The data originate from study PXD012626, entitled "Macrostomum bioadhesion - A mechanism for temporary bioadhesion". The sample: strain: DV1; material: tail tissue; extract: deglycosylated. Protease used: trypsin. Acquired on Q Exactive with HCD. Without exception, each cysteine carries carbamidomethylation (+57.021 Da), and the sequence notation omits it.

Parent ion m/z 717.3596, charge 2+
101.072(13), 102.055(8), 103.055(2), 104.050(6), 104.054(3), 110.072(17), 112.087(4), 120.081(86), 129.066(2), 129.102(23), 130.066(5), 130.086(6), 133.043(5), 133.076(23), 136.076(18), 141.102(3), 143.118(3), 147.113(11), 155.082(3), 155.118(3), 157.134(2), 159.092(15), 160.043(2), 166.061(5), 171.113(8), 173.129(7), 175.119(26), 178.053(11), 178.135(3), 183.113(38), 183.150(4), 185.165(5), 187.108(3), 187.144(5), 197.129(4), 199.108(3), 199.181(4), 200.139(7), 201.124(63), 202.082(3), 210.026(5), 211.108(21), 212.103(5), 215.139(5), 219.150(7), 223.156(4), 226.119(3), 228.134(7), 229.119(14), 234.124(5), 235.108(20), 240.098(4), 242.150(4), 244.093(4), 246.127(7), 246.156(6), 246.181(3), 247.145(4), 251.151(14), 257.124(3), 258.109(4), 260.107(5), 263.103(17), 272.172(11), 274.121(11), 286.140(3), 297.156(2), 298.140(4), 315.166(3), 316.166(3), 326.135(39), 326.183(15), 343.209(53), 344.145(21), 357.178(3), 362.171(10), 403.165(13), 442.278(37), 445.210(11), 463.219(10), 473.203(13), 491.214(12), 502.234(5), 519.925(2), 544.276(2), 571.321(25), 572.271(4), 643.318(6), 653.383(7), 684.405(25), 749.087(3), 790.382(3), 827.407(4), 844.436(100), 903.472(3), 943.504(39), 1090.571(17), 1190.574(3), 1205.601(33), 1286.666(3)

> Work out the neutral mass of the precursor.
Computed: 1432.705 Da. Method: (m/z − 1.00728) × 2.

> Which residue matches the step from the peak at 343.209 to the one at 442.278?
Difference 99.069, in line with valine (V) (residue mass 99.068).

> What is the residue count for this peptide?
It has 12 residues.

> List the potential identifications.
EVDFVCLEVPAR (confidence 0.99)

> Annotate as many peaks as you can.
102.055 a1, 112.087 immonium R-NH3, 120.081 immonium F, 133.043 immonium C(cam), 175.119 y1, 197.129 internal VP, 201.124 a2, 211.108 b2-H2O, 219.150 internal FV-CO, 229.119 b2, 235.108 internal DF-CO, 246.127 internal CL-CO, 246.156 y2, 247.145 internal FV, 260.107 internal VC, 263.103 internal DF, 274.121 internal CL, 326.135 b3-H2O, 326.183 y3-NH3, 343.209 y3, 344.145 b3, 362.171 internal VDF, 403.165 internal CLE, 442.278 y4, 463.219 a4, 473.203 b4-H2O, 491.214 b4, 502.234 internal VCLE, 571.321 y5, 572.271 b5-H2O, 684.405 y6, 827.407 y7-NH3, 844.436 y7, 943.504 y8, 1090.571 y9, 1205.601 y10, 1286.666 y11-H2O

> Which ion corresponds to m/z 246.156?
The peak at m/z 246.156 is y2: the last 2 residues (AR), charge 1+.